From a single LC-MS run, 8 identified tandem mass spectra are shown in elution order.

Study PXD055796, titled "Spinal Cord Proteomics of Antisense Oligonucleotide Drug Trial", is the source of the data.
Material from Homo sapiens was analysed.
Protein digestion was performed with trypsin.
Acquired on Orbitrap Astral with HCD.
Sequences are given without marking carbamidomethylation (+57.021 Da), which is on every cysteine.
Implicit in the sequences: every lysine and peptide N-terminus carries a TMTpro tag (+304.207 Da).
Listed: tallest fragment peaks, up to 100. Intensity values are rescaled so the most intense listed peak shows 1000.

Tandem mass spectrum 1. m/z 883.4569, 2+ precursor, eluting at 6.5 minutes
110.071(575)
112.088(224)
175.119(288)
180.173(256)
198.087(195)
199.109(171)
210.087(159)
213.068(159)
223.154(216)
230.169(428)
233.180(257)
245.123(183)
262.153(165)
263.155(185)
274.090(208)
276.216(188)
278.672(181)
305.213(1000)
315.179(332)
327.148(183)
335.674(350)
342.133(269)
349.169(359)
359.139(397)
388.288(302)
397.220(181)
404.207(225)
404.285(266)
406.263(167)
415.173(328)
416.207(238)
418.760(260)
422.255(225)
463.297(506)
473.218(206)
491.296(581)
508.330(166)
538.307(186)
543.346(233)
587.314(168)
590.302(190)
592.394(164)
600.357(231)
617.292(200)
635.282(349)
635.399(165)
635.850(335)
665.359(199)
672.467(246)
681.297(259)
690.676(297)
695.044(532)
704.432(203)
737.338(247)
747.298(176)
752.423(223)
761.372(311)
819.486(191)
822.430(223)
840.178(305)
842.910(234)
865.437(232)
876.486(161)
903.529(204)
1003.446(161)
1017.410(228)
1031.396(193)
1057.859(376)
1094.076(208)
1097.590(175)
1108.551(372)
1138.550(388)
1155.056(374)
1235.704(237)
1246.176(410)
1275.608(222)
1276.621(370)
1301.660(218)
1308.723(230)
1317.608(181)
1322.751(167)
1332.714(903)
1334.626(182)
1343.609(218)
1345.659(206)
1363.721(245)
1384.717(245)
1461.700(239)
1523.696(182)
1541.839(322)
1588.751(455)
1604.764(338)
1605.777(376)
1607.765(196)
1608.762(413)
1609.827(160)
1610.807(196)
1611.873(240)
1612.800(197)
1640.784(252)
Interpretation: WHLCPTLYESR, probability 0.90
Formula: C74[13C]7H121N19[15N]2O21S
Theoretical neutral mass: 1764.8942 Da
Cleavages seen: 5 of 10
Matched peaks:
110.071 → Imm-H
112.088 → Imm-R-NH3
175.119 → y1
245.123 → y2-NH3
262.153 → y2
305.213 → cleaved tag
463.297 → a1
491.296 → b1
600.357 → a2
865.437 → y7
1138.550 → y9
1275.608 → y10

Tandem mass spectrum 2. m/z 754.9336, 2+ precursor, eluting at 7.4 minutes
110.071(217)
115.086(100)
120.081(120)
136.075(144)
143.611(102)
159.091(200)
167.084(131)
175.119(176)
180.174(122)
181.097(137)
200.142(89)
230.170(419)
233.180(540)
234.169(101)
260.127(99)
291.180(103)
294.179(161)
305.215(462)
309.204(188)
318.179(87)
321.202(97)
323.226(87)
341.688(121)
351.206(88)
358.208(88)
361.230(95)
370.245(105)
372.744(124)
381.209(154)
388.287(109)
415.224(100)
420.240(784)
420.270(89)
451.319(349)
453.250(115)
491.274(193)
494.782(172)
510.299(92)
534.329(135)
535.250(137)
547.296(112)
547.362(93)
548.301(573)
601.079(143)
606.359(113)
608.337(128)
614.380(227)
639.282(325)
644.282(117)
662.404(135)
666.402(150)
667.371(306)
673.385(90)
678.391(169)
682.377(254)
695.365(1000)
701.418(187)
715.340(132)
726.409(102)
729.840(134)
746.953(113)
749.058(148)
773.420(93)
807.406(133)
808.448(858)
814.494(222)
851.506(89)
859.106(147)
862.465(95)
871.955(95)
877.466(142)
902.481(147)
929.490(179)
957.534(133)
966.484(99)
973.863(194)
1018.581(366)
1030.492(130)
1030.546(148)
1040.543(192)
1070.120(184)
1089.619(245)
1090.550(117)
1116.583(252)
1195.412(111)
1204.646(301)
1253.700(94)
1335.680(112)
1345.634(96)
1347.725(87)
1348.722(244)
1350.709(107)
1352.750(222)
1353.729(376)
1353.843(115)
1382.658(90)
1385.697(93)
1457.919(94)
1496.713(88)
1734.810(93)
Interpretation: DAGFLSYK, probability 0.99
Formula: C58[13C]14H111N11[15N]4O19
Theoretical neutral mass: 1507.8532 Da
Cleavages seen: 7 of 7
Matched peaks:
120.081 → Imm-F
136.075 → Imm-Y
305.215 → cleaved tag
318.179 → internal GFL
420.240 → b1
451.319 → y1
491.274 → b2
548.301 → b3
614.380 → y2
667.371 → a4
695.365 → b4
701.418 → y3
808.448 → b5
814.494 → y4
877.466 → b6-H2O
1018.581 → y6
1040.543 → b7-H2O
1089.619 → y7

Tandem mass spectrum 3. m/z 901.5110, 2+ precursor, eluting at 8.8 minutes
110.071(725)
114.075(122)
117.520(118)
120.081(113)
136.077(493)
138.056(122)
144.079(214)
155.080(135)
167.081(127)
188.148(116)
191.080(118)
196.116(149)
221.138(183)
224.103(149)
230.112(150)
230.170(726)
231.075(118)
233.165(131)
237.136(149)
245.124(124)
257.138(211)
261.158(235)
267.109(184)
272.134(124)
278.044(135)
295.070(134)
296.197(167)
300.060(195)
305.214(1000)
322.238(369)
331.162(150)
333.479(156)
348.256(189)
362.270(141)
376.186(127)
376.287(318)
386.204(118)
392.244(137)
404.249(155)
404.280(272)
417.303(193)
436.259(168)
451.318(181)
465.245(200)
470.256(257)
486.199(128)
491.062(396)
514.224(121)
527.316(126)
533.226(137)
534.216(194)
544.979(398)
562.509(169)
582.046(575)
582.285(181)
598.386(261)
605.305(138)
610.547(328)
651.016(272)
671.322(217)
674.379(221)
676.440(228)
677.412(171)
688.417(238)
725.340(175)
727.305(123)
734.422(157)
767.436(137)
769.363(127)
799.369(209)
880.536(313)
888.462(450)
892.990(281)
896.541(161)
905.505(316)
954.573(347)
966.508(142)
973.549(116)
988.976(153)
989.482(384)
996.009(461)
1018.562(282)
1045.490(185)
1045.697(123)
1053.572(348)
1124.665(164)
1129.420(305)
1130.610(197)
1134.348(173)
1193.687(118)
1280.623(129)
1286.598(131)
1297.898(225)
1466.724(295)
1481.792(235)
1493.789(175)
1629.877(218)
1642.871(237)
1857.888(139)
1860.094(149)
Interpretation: VCNGIGIGEFK, probability 0.90
Formula: C68[13C]14H134N16[15N]4O22S
Theoretical neutral mass: 1801.0053 Da
Cleavages seen: 5 of 10
Matched peaks:
120.081 → Imm-F
305.214 → cleaved tag
376.287 → a1
404.280 → b1
451.318 → y1
598.386 → y2
888.462 → b6-NH3
892.990 → prec-NH3++
1018.562 → b7
1124.665 → y8

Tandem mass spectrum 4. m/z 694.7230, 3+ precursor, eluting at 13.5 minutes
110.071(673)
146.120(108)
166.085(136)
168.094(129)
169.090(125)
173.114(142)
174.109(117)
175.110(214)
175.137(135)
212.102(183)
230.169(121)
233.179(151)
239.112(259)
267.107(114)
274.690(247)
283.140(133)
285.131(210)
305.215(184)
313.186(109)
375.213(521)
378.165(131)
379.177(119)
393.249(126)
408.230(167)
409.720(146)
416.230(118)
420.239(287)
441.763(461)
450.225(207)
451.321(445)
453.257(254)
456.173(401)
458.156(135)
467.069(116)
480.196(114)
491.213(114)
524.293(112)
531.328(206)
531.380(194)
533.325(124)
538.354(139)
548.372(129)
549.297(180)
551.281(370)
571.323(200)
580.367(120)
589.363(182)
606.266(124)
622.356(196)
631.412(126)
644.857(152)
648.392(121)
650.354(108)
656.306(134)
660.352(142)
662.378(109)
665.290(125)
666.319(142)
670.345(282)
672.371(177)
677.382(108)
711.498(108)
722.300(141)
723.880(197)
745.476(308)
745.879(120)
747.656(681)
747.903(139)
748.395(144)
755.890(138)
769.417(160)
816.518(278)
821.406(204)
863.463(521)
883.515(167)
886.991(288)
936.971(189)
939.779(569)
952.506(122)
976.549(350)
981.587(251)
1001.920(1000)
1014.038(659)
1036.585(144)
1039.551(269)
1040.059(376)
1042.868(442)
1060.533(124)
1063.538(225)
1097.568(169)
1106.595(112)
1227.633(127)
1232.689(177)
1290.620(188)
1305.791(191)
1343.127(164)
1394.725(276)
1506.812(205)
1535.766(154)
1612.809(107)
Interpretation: DMVVNLFHELEK, probability 0.90
Formula: C82[13C]14H154N18[15N]4O26S
Theoretical neutral mass: 2081.1476 Da
Cleavages seen: 7 of 11
Matched peaks:
110.071 → Imm-H
305.215 → cleaved tag
420.239 → b1
451.321 → y1
551.281 → b2
580.367 → y2
622.356 → a3
650.354 → b3
863.463 → b5
976.549 → b6
1106.595 → y6

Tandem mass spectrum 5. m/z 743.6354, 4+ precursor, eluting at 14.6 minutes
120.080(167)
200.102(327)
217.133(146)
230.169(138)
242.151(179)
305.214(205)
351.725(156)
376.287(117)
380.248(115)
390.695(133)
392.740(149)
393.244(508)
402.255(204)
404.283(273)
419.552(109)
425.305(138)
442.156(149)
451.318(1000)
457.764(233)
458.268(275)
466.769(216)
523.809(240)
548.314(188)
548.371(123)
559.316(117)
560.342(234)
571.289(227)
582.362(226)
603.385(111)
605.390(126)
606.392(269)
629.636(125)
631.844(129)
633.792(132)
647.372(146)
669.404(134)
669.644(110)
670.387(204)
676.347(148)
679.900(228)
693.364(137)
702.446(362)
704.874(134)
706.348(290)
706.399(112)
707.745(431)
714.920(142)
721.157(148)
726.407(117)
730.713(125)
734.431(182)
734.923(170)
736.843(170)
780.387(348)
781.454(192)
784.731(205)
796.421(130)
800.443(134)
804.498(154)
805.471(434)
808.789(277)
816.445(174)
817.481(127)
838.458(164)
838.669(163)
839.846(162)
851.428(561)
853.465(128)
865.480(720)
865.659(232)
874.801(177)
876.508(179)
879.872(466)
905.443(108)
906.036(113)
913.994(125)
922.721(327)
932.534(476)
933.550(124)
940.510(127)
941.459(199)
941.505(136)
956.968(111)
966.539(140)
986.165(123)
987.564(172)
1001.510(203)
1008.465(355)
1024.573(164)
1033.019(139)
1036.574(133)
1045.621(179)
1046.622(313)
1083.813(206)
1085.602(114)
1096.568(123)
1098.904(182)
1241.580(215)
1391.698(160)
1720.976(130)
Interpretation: VSCEAPGDGDPFQGLLSGVAQMK, probability 0.90
Formula: C116[13C]14H209N29[15N]4O41S2
Theoretical neutral mass: 2970.5076 Da
Cleavages seen: 7 of 22
Matched peaks:
120.080 → Imm-F
305.214 → cleaved tag
376.287 → a1
404.283 → b1
451.318 → y1
582.362 → y2
780.387 → b4
781.454 → y4
851.428 → b5
1024.573 → y7
1096.568 → y19++

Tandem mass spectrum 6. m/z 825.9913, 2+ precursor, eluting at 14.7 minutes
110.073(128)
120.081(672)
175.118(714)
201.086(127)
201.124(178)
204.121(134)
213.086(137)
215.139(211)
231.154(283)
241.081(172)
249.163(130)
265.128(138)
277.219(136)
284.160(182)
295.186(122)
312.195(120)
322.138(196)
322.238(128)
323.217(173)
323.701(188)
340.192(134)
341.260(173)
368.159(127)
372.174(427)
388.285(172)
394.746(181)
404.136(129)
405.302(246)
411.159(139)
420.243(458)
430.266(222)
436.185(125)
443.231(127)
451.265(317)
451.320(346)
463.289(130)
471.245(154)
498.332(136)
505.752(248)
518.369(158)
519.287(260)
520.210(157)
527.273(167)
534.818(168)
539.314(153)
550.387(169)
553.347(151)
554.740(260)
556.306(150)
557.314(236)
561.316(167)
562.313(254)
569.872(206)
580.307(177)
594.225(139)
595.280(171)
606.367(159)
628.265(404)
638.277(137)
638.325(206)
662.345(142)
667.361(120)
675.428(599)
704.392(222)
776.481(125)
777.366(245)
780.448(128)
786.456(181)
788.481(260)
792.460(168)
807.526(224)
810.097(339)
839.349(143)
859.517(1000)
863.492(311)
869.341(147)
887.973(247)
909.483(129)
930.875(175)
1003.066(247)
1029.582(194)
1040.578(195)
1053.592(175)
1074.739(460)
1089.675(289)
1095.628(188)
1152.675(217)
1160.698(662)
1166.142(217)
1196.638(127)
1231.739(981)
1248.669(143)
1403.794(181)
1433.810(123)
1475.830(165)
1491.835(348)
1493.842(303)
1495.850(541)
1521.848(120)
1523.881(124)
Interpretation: DAAILAIVEIYR, probability 0.99
Formula: C70[13C]7H128N16[15N]2O21
Theoretical neutral mass: 1649.9677 Da
Cleavages seen: 8 of 11
Matched peaks:
175.118 → y1
420.243 → b1
451.265 → y3
562.313 → b3
580.307 → y4
662.345 → y5-NH3
788.481 → b5
792.460 → y6
859.517 → b6
863.492 → y7
1089.675 → y9
1160.698 → y10
1231.739 → y11

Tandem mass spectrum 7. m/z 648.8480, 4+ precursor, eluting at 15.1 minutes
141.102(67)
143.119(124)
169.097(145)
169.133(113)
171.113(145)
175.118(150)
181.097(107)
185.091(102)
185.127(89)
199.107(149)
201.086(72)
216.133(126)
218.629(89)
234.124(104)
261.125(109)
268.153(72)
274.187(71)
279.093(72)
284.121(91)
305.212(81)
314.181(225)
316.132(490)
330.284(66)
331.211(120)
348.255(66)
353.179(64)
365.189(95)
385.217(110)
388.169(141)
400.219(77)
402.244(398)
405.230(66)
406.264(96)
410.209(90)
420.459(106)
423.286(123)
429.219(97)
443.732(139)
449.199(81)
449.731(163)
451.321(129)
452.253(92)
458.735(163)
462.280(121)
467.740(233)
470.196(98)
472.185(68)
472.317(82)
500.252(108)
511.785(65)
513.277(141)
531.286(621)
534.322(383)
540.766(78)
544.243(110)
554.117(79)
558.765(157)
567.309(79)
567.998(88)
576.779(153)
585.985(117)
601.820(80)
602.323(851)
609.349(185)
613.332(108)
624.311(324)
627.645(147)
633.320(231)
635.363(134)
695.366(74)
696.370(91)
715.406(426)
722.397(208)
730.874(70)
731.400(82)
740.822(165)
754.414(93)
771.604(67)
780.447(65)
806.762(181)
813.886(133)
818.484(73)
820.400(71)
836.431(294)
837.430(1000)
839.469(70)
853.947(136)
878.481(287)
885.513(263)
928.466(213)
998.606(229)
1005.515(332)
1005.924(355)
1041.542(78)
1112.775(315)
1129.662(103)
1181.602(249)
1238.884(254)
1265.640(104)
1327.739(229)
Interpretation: TQTSDPAM(ox)LPTMIGLLAEAGVR, probability 0.99
Formula: C105[13C]7H191N27[15N]2O36S2
Theoretical neutral mass: 2591.3624 Da
Cleavages seen: 17 of 21
Matched peaks:
175.118 → y1
274.187 → y2
284.121 → internal DPA
305.212 → cleaved tag
314.181 → y3-NH3
316.132 → internal PAM(ox)
331.211 → y3
385.217 → y4-NH3
402.244 → y4
406.264 → b1
429.219 → internal PAM(ox)L
500.252 → internal PTMIG
513.277 → y5-H2O
531.286 → y5
534.322 → b2
602.323 → y6
613.332 → internal PTMIGL
635.363 → b3
715.406 → y7
722.397 → b4
820.400 → b5-NH3
837.430 → b5
878.481 → y17++
885.513 → y9
998.606 → y10
1005.515 → b7
1129.662 → y11
1265.640 → b9
1327.739 → y13

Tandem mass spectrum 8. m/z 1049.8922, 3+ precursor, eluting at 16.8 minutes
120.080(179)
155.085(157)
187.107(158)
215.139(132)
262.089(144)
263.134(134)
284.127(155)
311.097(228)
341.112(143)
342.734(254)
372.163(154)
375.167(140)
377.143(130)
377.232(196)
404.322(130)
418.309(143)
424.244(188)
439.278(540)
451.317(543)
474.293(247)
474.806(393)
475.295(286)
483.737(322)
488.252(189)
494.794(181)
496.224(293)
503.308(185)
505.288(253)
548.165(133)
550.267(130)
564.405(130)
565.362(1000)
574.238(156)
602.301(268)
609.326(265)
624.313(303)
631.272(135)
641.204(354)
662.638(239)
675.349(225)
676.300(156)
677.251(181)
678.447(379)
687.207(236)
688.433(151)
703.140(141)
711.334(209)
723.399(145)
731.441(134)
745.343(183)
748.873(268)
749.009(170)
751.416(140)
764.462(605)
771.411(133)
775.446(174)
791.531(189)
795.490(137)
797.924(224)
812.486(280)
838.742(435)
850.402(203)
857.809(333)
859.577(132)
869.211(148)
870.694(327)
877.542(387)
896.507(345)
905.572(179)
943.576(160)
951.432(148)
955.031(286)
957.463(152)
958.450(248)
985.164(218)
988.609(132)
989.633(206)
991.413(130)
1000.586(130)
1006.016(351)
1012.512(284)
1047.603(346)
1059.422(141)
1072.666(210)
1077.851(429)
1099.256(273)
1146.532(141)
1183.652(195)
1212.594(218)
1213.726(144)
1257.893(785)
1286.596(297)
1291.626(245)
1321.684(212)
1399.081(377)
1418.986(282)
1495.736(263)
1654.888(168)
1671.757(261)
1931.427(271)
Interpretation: LFAQLAGDDMEVSATELM(ox)NILNK, probability 0.85
Formula: C125[13C]14H229N29[15N]4O44S2
Theoretical neutral mass: 3146.6489 Da
Cleavages seen: 8 of 22
Matched peaks:
120.080 → Imm-F
451.317 → y1
565.362 → b2
678.447 → y3
764.462 → b4
791.531 → y4
877.542 → b5
905.572 → y5
988.609 → y6-CH4SO
1006.016 → y15-NH3++
1495.736 → b11